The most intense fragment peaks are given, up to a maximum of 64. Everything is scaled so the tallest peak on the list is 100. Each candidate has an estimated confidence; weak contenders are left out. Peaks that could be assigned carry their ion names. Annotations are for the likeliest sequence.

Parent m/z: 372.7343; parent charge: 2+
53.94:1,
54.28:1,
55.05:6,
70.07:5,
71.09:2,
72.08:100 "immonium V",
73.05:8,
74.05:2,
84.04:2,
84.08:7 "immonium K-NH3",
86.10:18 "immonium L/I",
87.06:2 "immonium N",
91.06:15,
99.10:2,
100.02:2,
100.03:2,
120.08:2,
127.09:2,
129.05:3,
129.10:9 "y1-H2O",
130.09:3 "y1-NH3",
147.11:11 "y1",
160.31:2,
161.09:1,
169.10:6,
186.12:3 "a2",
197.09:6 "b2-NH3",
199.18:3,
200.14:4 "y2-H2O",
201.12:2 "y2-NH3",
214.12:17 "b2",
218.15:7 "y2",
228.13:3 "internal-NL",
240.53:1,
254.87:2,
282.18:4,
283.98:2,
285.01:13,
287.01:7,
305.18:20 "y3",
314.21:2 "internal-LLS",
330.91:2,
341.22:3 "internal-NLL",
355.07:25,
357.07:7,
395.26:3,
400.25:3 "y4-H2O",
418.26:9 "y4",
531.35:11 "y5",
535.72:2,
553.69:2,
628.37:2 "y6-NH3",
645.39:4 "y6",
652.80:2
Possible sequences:
1. VNLLSAK, 99%
Modifications: none
Molecular formula: C33H61N9O10
Cleavages seen: 6 of 6
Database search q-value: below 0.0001
Species: Bacillus atrophaeus
Observed mass: 743.454 Da
Order taken from the database: none

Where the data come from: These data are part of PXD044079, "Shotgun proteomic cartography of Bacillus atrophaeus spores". Organism of origin: Bacillus atrophaeus ATCC 9372. Experimental condition: strain: ATCC 9372; material: spores; extract: SDS-PAGE single band, trypsin digest. Proteins were proteolysed with trypsin. The instrument in this experiment was Q Exactive HF.